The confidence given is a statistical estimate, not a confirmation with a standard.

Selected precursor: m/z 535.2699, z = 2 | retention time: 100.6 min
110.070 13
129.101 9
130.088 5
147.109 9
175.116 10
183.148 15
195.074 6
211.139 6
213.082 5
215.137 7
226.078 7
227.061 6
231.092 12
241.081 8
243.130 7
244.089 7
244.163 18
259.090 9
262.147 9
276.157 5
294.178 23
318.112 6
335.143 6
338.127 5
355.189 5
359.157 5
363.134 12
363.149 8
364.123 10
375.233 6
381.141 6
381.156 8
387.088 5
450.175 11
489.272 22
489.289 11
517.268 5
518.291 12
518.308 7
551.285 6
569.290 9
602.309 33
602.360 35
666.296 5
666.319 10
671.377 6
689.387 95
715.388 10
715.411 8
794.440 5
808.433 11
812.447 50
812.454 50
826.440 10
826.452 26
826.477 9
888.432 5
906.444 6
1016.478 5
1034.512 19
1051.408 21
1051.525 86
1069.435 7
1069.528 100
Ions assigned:
175.12	y1 +R
262.15	y2 +S
375.23	y3 +I
489.27	y4 +N
602.36	y5 +I
689.39	y6 +S
826.45	y7 +H
244.09	b2 +EN
381.16	b3 +H
671.38	y6-18
808.43	y7-18
226.08	b2-18
227.06	b2-17
363.13	b3-18
364.12	b3-17
450.18	b4-18
1069.53	precursor
110.07	H immonium
Sequence: ENHSINISR (confidence 0.99)
Modified residues: none
Precursor error: -5.6 ppm
Backbone bonds with an ion: 7 of 8
Measured neutral mass: 1068.525 Da

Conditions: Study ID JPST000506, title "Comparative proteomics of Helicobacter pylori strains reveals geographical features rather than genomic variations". Sample details: organism: Helicobacter pylori. The protease used was trypsin.